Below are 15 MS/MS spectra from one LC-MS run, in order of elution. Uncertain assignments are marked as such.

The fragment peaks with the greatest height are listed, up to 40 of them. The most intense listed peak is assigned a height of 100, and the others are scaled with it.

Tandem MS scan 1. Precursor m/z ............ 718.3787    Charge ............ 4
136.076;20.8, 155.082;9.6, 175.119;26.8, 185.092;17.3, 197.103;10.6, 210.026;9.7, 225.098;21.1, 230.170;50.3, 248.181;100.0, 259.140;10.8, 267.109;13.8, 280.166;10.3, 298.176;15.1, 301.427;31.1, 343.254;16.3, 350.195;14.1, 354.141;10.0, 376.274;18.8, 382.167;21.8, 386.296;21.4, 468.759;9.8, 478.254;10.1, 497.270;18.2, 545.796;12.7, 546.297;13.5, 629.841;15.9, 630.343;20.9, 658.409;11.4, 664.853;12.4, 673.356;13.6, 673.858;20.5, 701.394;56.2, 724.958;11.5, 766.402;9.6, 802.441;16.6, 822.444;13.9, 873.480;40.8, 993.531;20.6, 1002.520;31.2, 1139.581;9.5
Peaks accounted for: y1+ 175.119; y6+ 701.394; y7+ 802.441; y8+ 873.480; y9+ 1002.520; y10+ 1139.581; b6++ 468.759; b7+ 993.531; b7++ 497.270; b8++ 545.796; b10++ 629.841; b11++ 673.356; y2-NH3+ 259.140; int. PSL-H2O 280.166; int. PSL 298.176; int. SHE 354.141; imm Y 136.076; tag ion 230.170; b8++ isotope 546.297; b10++ isotope 630.343; b11++ isotope 673.858
Peptide call: (+229.16)-RTATYNGPPASPSLSHEATPLSQTR via the M+2 peak
Est. probability: 90%
Modifications: a TMT 6/10/11-plex tag on the N-terminus
Monoisotopic mass: 2867.4729 Da
Intensity explained: 54%
Protein: MAP/microtubule affinity-regulating kinase 3 (Mark3, Q03141)
Location: 573-597
Organism: Mus musculus

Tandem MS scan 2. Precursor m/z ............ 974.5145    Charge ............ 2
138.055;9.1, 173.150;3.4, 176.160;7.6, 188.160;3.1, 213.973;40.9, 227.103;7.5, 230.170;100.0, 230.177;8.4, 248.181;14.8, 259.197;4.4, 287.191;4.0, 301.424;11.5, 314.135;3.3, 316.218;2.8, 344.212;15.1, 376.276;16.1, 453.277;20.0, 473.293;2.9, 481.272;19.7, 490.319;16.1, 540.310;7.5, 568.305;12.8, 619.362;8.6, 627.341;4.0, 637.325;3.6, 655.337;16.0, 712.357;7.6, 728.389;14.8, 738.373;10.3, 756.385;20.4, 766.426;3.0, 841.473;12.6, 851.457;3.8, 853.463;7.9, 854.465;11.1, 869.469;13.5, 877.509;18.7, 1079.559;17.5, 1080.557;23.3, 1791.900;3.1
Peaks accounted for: y1+ 376.276; y2+ 490.319; y3+ 619.362; y4+ 766.426; y5+ 853.463; y7+ 1079.559; b1+ 287.191; b2+ 344.212; b3+ 481.272; b4+ 568.305; b5+ 655.337; b6+ 756.385; b7+ 869.469; y2-NH3+ 473.293; b5-H2O+ 637.325; b6-H2O+ 738.373; b7-H2O+ 851.457; a1+ 259.197; a2+ 316.218; a3+ 453.277; a4+ 540.310; a5+ 627.341; a6+ 728.389; a7+ 841.473; int. PE 227.103; int. PES 314.135; tag ion 230.170; y7+ isotope 1080.557
Peptide call: (+229.16)-GGHSSTLPESFENK(+229.16)
Est. probability: 99%
Modifications: a TMT 6/10/11-plex tag on the N-terminus and a TMT 6/10/11-plex tag on K14
Monoisotopic mass: 1947.0104 Da
Intensity explained: 74%
Protein: Ankyrin repeat and sterile alpha motif domain-containing protein 1B (Anks1b, Q8BIZ1)
Location: 1194-1207
Organism: Mus musculus

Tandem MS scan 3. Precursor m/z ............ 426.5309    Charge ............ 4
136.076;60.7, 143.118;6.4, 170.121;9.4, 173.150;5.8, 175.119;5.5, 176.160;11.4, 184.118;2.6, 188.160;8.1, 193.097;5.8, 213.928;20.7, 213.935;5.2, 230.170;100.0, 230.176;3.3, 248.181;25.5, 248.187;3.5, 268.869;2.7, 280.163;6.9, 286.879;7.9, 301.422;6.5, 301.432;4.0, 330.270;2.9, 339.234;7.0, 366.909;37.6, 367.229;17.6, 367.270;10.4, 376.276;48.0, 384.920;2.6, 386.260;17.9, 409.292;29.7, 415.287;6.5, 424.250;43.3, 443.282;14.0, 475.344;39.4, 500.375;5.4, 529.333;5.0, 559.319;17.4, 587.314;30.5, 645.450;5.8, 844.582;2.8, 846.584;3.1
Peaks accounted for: y1+ 376.276; y2+ 475.344; y4+ 645.450; b1+ 367.229; b1++ 184.118; b2+ 424.250; b3+ 587.314; b5++ 529.333; a1+ 339.234; a3+ 559.319; int. K(+229.16)G 415.287; imm Y 136.076; tag ion 230.170
Peptide call: (+229.16)-HGYIK(+229.16)GIVK(+229.16) via the M+1 peak
Est. probability: 99%
Modifications: a TMT 6/10/11-plex tag on the N-terminus, a TMT 6/10/11-plex tag on K5 and a TMT 6/10/11-plex tag on K9
Monoisotopic mass: 1701.0910 Da
Intensity explained: 59%

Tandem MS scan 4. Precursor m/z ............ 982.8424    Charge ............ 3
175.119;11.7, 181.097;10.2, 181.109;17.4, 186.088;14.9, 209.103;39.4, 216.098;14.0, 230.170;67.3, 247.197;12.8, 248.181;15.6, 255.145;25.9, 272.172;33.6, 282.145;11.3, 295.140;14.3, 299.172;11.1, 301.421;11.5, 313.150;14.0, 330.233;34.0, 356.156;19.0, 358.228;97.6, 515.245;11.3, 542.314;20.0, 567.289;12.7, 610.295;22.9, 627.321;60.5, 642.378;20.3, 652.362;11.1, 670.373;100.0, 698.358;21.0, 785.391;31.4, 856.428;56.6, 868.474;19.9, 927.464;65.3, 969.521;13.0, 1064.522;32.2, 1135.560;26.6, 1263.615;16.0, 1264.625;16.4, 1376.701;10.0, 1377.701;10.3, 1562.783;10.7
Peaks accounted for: y1+ 175.119; y2+ 272.172; y6+ 627.321; y7+ 698.358; y8+ 785.391; y9+ 856.428; y10+ 927.464; y11+ 1064.522; y12+ 1135.560; y13+ 1263.615; y14+ 1376.701; b1+ 358.228; b3+ 542.314; b4+ 670.373; b6+ 868.474; b7+ 969.521; y2-NH3+ 255.145; y6-NH3+ 610.295; b4-H2O+ 652.362; a1+ 330.233; a4+ 642.378; int. AH-CO 181.109; int. GQ 186.088; int. AH 209.103; int. SQ 216.098; int. PSQ-H2O 295.140; int. LGQ 299.172; int. PSQ 313.150; int. PGSN 356.156; int. PTTSQ 515.245; tag ion 230.170; y13+ isotope 1264.625; y14+ isotope 1377.701
Peptide call: (+229.16)-QPSQPTTSQSLGQLQAHAASAPGSNPR via the M+1 peak
Est. probability: 98%
Modifications: a TMT 6/10/11-plex tag on the N-terminus
Monoisotopic mass: 2944.4954 Da
Intensity explained: 92%

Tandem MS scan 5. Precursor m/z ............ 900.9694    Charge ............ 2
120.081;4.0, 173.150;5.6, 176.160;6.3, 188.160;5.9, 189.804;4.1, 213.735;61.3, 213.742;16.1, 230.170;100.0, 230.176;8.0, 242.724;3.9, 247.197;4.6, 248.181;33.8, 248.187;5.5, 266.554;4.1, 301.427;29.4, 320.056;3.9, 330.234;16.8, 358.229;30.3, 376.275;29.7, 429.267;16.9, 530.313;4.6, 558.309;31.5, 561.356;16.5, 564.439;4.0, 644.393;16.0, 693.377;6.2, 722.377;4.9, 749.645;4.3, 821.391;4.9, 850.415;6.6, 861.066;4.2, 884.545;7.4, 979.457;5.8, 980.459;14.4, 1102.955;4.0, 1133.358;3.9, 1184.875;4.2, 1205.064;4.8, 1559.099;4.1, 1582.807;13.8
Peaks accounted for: y1+ 376.275; y3+ 561.356; b1+ 358.229; b2+ 429.267; b3+ 558.309; b5+ 850.415; b6+ 979.457; y4-CH4SO+ 644.393; a1+ 330.234; a3+ 530.313; tag ion 230.170; b6+ isotope 980.459
Peptide call: (+229.16)-QAEYEELM(+15.99)GQK(+229.16) via the M+1 peak
Est. probability: 99%
Modifications: a TMT 6/10/11-plex tag on the N-terminus, oxidation on M8 and a TMT 6/10/11-plex tag on K11
Monoisotopic mass: 1798.9177 Da
Intensity explained: 52%
Protein: GRIP1-associated protein 1 (Gripap1, Q8VD04)
Location: 339-349
Organism: Mus musculus

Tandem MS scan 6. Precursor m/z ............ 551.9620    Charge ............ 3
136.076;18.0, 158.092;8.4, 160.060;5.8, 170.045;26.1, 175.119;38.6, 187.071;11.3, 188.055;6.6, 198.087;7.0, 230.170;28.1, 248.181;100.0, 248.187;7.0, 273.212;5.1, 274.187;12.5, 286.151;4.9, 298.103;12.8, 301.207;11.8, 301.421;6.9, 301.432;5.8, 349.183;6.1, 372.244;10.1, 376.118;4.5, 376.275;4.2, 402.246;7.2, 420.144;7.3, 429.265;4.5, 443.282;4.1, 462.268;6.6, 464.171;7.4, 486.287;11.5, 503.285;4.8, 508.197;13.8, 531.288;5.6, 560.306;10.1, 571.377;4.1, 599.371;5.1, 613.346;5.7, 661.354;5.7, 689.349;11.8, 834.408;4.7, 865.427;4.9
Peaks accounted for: y1+ 175.119; y2+ 274.187; b1+ 301.207; b2+ 372.244; b3+ 503.285; b4+ 560.306; b5+ 689.349; y1-NH3+ 158.092; y6-NH3+ 834.408; a1+ 273.212; a5+ 661.354; imm Y 136.076; tag ion 230.170
Peptide call: (+229.16)-AAMGELYEREVR via the M+1 peak
Est. probability: 99%
Modifications: a TMT 6/10/11-plex tag on the N-terminus
Monoisotopic mass: 1651.8555 Da
Intensity explained: 36%
Protein: Neurofilament heavy polypeptide (Nefh, P19246)
Location: 138-149
Organism: Mus musculus

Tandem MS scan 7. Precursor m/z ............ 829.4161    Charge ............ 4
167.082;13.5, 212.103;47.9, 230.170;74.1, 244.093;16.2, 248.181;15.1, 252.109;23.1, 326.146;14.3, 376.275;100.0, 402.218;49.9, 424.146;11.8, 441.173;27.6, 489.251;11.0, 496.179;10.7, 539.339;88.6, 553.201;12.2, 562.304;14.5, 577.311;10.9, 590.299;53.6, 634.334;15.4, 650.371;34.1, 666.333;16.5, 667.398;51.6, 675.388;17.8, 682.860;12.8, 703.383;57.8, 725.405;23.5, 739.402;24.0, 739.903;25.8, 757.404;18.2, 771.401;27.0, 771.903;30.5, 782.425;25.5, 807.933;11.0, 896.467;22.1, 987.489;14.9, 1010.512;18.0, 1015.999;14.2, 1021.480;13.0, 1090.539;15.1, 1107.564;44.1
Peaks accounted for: y1+ 376.275; y2+ 539.339; y3+ 667.398; y4+ 782.425; y5+ 896.467; y6+ 1010.512; y7+ 1107.564; b2+ 402.218; b3+ 489.251; b4+ 590.299; b5+ 703.383; b10++ 666.333; b12++ 771.401; y3-NH3+ 650.371; y7-NH3+ 1090.539; a4+ 562.304; a5+ 675.388; int. NP 212.103; int. NE 244.093; int. HN 252.109; int. PNN 326.146; int. PNND 441.173; int. HNED 496.179; tag ion 230.170; b12++ isotope 771.903
Peptide call: (+229.16)-GDSTLPM(+15.99)NRNPLHNEDGLPNNDQYK(+229.16) via the M+1 peak
Est. probability: 70%
Alternative assignments: (+229.16)-GDSTLP(+15.99)MNRNPLHNEDGLPNNDQYK(+229.16) via the M+1 peak (25%)
The site of the modification is ambiguous.
Protein: Glutamate receptor ionotropic, NMDA 2A (Grin2a, P35436)
Location: 1161-1185
Organism: Mus musculus

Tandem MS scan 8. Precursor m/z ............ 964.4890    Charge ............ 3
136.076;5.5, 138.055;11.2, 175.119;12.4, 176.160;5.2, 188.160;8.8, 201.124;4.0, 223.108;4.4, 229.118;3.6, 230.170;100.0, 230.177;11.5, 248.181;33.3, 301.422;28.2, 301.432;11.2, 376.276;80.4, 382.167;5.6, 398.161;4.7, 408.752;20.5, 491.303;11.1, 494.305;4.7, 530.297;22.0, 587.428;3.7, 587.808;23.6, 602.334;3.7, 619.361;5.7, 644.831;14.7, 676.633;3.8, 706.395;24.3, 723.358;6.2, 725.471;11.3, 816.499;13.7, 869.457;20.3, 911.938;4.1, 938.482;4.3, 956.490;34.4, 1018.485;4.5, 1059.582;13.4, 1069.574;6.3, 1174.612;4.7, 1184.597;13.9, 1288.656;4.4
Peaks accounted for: y1+ 376.276; y2+ 491.303; y3+ 619.361; y4+ 706.395; y5+ 869.457; y6+ 956.490; y7+ 1069.574; y8+ 1184.597; b1+ 587.428; b3+ 816.499; b3++ 408.752; b5+ 1059.582; b5++ 530.297; b6+ 1174.612; b6++ 587.808; b7+ 1288.656; b7++ 644.831; y3-NH3+ 602.334; y6-H2O+ 938.482; int. IS 201.124; int. ID 229.118; imm Y 136.076; tag ion 230.170
Peptide call: (+229.16)-K(+229.16)NDQDN(+0.98)NSSMIDISYSQDK(+229.16) via the M+1 peak
Est. probability: 90%
Modifications: a TMT 6/10/11-plex tag on the N-terminus, a TMT 6/10/11-plex tag on K1, deamidation on N6 and a TMT 6/10/11-plex tag on K19
Monoisotopic mass: 2889.4271 Da
Intensity explained: 72%
Protein: Intermembrane lipid transfer protein VPS13C (Vps13c, Q8BX70)
Location: 2013-2031
Organism: Mus musculus

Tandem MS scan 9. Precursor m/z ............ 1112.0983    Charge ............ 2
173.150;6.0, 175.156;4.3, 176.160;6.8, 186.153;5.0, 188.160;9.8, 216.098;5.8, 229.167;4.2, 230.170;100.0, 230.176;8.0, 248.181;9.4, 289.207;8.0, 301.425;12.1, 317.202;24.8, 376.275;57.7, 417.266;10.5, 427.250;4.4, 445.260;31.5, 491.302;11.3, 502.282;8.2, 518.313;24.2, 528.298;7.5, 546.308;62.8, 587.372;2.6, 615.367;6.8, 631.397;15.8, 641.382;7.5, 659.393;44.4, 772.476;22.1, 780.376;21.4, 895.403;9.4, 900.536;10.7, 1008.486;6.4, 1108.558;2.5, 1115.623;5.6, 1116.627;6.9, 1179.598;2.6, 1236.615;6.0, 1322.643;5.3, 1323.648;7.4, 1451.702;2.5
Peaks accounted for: y1+ 376.275; y2+ 491.302; y4+ 780.376; y5+ 895.403; y6+ 1008.486; y10+ 1322.643; b1+ 317.202; b2+ 445.260; b3+ 546.308; b4+ 659.393; b5+ 772.476; b6+ 900.536; b9+ 1115.623; b2-H2O+ 427.250; b3-H2O+ 528.298; b4-H2O+ 641.382; a1+ 289.207; a2+ 417.266; a3+ 518.313; a4+ 631.397; int. QS 216.098; tag ion 230.170; b9+ isotope 1116.627; y10+ isotope 1323.648
Peptide call: (+229.16)-SQTIIQSGAVIDC(+57.02)EDK(+229.16) via the M+1 peak
Est. probability: 99%
Modifications: a TMT 6/10/11-plex tag on the N-terminus, carbamidomethylation on C13 and a TMT 6/10/11-plex tag on K16
Monoisotopic mass: 2221.1666 Da
Intensity explained: 84%
Protein: Serine/threonine-protein phosphatase 6 regulatory ankyrin repeat subunit A (Ankrd28, Q505D1)
Location: 322-337
Organism: Mus musculus

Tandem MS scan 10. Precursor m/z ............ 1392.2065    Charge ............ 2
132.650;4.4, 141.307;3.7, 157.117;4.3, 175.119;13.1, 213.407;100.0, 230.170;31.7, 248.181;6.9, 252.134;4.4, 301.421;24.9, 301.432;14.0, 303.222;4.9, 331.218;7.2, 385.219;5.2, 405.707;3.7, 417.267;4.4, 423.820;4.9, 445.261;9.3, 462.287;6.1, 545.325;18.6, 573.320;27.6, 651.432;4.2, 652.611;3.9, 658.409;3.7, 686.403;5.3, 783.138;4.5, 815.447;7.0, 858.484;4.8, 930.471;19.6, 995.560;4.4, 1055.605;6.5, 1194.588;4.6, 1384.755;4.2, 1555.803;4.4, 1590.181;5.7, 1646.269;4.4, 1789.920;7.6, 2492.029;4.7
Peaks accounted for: y1+ 175.119; y14+ 1384.755; b1+ 331.218; b2+ 445.261; b3+ 573.320; b4+ 686.403; b5+ 815.447; b6+ 930.471; b8+ 1194.588; y3-NH3+ 385.219; a1+ 303.222; a2+ 417.267; a3+ 545.325; a4+ 658.409; tag ion 230.170
Peptide call: (+229.16)-TNQLEDTYGM(+15.99)SAATGPATVVQNLR via the M+1 peak
Est. probability: 85%
Modifications: a TMT 6/10/11-plex tag on the N-terminus and oxidation on M10
Monoisotopic mass: 2781.3806 Da
Intensity explained: 42%
Protein: Inter-alpha-trypsin inhibitor heavy chain H5 (Itih5, Q8BJD1)
Location: 630-653
Organism: Mus musculus

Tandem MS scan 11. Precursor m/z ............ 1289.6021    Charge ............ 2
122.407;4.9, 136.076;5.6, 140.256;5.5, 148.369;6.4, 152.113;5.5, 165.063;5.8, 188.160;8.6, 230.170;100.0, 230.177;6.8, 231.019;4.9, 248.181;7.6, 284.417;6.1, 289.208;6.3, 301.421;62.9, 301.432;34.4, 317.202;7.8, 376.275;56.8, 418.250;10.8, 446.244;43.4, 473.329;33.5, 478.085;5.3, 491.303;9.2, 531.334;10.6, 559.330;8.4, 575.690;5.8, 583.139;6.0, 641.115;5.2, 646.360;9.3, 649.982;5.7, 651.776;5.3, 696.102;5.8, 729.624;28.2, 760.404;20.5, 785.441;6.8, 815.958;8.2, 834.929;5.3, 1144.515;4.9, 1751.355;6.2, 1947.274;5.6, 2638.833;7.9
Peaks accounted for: y1+ 376.275; y2+ 491.303; y4+ 785.441; b1+ 317.202; b2+ 446.244; b3+ 559.330; b4+ 646.360; b5+ 760.404; a1+ 289.208; a2+ 418.250; a3+ 531.334; imm Y 136.076; tag ion 230.170
Peptide call: (+229.16)-SEISNSYEDQC(+57.02)SYFFDK(+229.16) via the M+1 peak
Est. probability: 99%
Modifications: a TMT 6/10/11-plex tag on the N-terminus, carbamidomethylation on C11 and a TMT 6/10/11-plex tag on K17
Monoisotopic mass: 2576.1783 Da
Intensity explained: 50%
Protein: Protein DOP1B (Dop1b, Q3UHQ6)
Location: 314-330
Organism: Mus musculus

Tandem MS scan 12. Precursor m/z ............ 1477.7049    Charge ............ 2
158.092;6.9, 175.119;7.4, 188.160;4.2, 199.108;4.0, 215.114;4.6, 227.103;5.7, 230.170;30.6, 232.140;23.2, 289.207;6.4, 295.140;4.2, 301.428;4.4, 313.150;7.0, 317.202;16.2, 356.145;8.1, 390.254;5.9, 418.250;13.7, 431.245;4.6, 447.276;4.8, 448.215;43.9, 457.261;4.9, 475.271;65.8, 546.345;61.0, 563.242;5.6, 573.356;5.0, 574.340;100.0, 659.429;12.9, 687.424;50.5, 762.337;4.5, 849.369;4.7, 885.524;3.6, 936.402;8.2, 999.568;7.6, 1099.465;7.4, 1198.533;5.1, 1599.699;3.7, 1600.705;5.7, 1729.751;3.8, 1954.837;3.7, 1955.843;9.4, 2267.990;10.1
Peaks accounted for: y1+ 175.119; y2+ 232.140; y4+ 448.215; y5+ 563.242; y7+ 762.337; y8+ 849.369; y9+ 936.402; y10+ 1099.465; y11+ 1198.533; y14+ 1599.699; y17+ 1954.837; b1+ 317.202; b2+ 418.250; b3+ 475.271; b4+ 574.340; b5+ 687.424; b7+ 885.524; b8+ 999.568; y1-NH3+ 158.092; y2-NH3+ 215.114; b3-H2O+ 457.261; a1+ 289.207; a2+ 390.254; a3+ 447.276; a4+ 546.345; a5+ 659.429; int. PT 199.108; int. PE 227.103; int. PTN-H2O 295.140; int. PTN 313.150; int. PEE 356.145; tag ion 230.170; y14+ isotope 1600.705; y17+ isotope 1955.843
Peptide call: (+229.16)-STGVLPTNPEESWQVYSSAQDSEGR via the M+1 peak
Est. probability: 75%
Alternative assignments: (+229.16)-STGVLPTNPEESWQ(+0.98)VYSSAQDSEGR (10%)
Deamidation and a 13C precursor both add about 1 Da.
Protein: Noelin (Olfm1, O88998)
Location: 48-72
Organism: Mus musculus

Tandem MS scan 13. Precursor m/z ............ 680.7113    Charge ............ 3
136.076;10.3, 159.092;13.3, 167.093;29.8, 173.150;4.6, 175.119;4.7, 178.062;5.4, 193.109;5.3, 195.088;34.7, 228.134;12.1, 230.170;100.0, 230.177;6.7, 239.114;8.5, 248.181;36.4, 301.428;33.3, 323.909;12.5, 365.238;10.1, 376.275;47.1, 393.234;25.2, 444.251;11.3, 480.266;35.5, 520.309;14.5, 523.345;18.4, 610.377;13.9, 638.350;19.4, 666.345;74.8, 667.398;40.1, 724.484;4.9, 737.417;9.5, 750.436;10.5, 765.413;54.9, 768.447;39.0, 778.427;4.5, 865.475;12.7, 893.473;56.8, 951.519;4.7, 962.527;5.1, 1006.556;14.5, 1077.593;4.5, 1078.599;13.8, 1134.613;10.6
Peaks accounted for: y1+ 376.275; y2+ 523.345; y3+ 610.377; y4+ 667.398; y5+ 768.447; y7+ 962.527; b1+ 393.234; b2+ 480.266; b3+ 666.345; b4+ 765.413; b5+ 893.473; b6+ 1006.556; b7+ 1077.593; b8+ 1134.613; y5-H2O+ 750.436; y6-H2O++ 444.251; a1+ 365.238; a3+ 638.350; a4+ 737.417; a5+ 865.475; int. GH-CO 167.093; int. GH 195.088; int. VQ 228.134; int. HT 239.114; imm Y 136.076; imm W 159.092; tag ion 230.170; b7+ isotope 1078.599
Peptide call: (+229.16)-YSWVQLAGHTGSFK(+229.16) via the M+1 peak
Est. probability: 99%
Modifications: a TMT 6/10/11-plex tag on the N-terminus and a TMT 6/10/11-plex tag on K14
Monoisotopic mass: 2038.1042 Da
Intensity explained: 84%
Protein: Inositol-trisphosphate 3-kinase A (Itpka, Q8R071)
Location: 184-197
Organism: Mus musculus

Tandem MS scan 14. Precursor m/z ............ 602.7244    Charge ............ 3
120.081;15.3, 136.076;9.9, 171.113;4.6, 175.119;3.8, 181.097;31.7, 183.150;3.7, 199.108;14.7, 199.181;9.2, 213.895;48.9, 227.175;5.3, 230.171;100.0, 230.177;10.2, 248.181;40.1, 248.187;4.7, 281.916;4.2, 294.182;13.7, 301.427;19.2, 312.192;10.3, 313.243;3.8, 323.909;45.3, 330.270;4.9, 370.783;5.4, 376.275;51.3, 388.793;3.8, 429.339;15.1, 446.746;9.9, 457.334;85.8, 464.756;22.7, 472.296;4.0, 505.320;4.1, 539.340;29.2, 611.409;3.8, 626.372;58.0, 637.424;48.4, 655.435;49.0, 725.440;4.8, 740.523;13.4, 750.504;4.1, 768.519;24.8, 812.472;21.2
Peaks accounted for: y1+ 376.275; y2+ 539.340; y3+ 626.372; y4+ 725.440; y5+ 812.472; b2+ 457.334; b4+ 655.435; b5+ 768.519; b4-H2O+ 637.424; b5-H2O+ 750.504; a1+ 330.270; a2+ 429.339; a5+ 740.523; int. PT-CO 171.113; int. PT-H2O 181.097; int. PT 199.108; int. II-CO 199.181; int. II 227.175; int. PTI-H2O 294.182; int. PTI 312.192; imm Y 136.076; tag ion 230.171
Peptide call: K(+229.16)VPTIILSVSYK(+229.16)
Est. probability: 98%
Modifications: a TMT 6/10/11-plex tag on K1 and a TMT 6/10/11-plex tag on K12
Monoisotopic mass: 1805.1432 Da
Intensity explained: 71%
Protein: Ankyrin repeat and sterile alpha motif domain-containing protein 1B (Anks1b, Q8BIZ1)
Location: 1100-1111
Organism: Mus musculus

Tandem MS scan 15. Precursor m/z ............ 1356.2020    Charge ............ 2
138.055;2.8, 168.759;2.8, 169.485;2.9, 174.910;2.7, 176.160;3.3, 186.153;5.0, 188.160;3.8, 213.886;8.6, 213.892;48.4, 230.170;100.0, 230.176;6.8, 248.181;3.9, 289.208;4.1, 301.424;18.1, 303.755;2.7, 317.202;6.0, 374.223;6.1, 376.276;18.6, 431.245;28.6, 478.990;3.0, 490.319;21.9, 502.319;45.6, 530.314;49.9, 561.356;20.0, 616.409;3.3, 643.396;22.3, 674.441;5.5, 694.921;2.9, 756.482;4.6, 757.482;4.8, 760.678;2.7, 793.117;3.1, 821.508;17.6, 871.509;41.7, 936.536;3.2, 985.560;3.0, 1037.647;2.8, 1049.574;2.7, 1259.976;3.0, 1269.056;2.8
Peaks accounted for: y1+ 376.276; y2+ 490.319; y3+ 561.356; y4+ 674.441; y5+ 821.508; y6+ 936.536; b1+ 317.202; b2+ 374.223; b3+ 431.245; b4+ 530.314; b5+ 643.396; b6+ 756.482; b7+ 871.509; a1+ 289.208; a4+ 502.319; tag ion 230.170; b6+ isotope 757.482
Peptide call: (+229.16)-SGGVILN(+0.98)GEGTDTNTQDFLANK(+229.16) via the M+1 peak
Est. probability: 90%
Modifications: a TMT 6/10/11-plex tag on the N-terminus, deamidation on N7 and a TMT 6/10/11-plex tag on K22
Monoisotopic mass: 2709.3863 Da
Intensity explained: 74%
Protein: Dystonin (Dst, Q91ZU6)
Location: 4388-4409
Organism: Mus musculus

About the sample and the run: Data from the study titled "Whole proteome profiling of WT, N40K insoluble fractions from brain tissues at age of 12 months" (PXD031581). Taxonomy: Mus musculus. Hippocampus extracted with RIPA; insoluble pellet in 8 M urea/2% SDS, in-gel digestion, TMT labeling, basic pH RP-HPLC into 80 fractions, 2.5 h C18 nanoLC gradient, Q Exactive HF data-dependent MS/MS. Conditions of this sample: run type: fraction series; material: hippocampus; time: 12 months of age; extract: RIPA-insoluble fraction (8 M urea, 2% SDS); tmt mix: wild type and N40K transgenic; fraction: 36. Protease for the digest: trypsin. Mass spectrometer Q Exactive HF, fragmentation HCD.